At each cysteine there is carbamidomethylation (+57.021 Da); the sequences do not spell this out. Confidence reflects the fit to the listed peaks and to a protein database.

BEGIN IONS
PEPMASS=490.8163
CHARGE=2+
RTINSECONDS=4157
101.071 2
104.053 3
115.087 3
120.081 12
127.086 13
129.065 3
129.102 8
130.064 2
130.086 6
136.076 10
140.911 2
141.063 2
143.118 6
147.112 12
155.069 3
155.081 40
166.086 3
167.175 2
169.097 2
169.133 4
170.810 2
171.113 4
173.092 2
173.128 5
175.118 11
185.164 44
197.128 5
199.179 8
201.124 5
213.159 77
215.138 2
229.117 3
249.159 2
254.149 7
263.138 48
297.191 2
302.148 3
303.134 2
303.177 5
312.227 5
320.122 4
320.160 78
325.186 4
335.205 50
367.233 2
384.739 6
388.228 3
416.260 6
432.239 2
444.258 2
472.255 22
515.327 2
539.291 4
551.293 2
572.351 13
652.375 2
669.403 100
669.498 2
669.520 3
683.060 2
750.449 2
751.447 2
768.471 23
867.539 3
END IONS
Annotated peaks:
ion	m/z
y1 +R	175.118
y3 +GA	303.177
y4 +I	416.260
y5 +V	515.327
y6 +G	572.351
y7 +P	669.403
y7(2+)	335.205
y8 +V	768.471
y8(2+)	384.739
y9 +V	867.539
b2 +IV	213.159
b3 +V	312.227
y7-17	652.375
y8-17	751.447
a2	185.164
internal GA-28	101.071
internal PG-28	127.086
internal GA	129.065
internal IG-28	143.118
internal PG	155.081
internal VP-28	169.133
internal IG	171.113
internal VP	197.128
internal VPG	254.149
internal PGVI	367.233
Likeliest peptide: IVVPGVIGAR
How sure: firm
Other contenders: none in contention
Modifications: none
Calculated mass: 979.6179 Da
Precursor mass error: +0.2 ppm
Intensity explained: 61%
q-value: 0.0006
Measured neutral mass: 979.618 Da

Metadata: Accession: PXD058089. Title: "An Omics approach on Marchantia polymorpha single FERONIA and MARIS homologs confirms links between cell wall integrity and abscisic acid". Organism: Marchantia polymorpha. Sample details: run type: fraction series; material: thallus with rhizoids; pooled conditions: Tak-1, Tak-2, Mpfer-1, Mpmri-1; extract: strong cation exchange fractionation; fraction: SCX fraction 5. The proteins underwent trypsin digestion. Fragment spectra were generated by HCD and measured on Q Exactive Plus.